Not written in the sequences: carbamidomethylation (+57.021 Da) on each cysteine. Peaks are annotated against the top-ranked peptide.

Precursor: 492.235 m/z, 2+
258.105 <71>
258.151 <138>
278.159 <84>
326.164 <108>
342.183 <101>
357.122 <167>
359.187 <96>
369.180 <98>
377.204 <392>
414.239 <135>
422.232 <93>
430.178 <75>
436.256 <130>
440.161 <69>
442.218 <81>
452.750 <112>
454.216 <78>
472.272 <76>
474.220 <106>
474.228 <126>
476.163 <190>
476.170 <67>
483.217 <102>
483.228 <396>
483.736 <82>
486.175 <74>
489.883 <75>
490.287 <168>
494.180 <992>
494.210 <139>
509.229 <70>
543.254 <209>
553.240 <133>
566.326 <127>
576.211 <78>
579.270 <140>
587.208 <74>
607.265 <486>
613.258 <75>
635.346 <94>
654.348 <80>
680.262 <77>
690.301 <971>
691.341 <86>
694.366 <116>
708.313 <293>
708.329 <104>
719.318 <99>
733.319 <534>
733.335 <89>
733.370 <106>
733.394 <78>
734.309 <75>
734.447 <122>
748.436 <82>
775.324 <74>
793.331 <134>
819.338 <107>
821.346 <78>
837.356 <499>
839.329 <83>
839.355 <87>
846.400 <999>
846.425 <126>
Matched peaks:
377.204	y3
490.287	y4
733.319	y5
846.400	y6
494.180	b3
607.265	b4
708.313	b5
837.356	b6
476.170	b3-H2O
690.301	b5-H2O
819.338	b6-H2O
579.270	a4
483.228	p-H2O²⁺
357.122	int(LY[+79.9663])
Candidate: HLY[+79.9663]LTEK
Estimated confidence: almost certain, 99%
PTMs: phosphorylation on Y3 | Theoretical neutral mass: 982.4525 Da | Explained intensity: 55% | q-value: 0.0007 | Protein: E3 ubiquitin-protein ligase UBR4 (UBR4, Q5T4S7) | Position in protein: 4094-4100 | Species: Homo sapiens | Neutral mass: 982.455 Da

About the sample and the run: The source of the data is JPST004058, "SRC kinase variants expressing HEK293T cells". Sample source (organism): Homo sapiens. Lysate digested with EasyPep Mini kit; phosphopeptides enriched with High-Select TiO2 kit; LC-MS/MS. Peptides were produced with trypsin as the protease.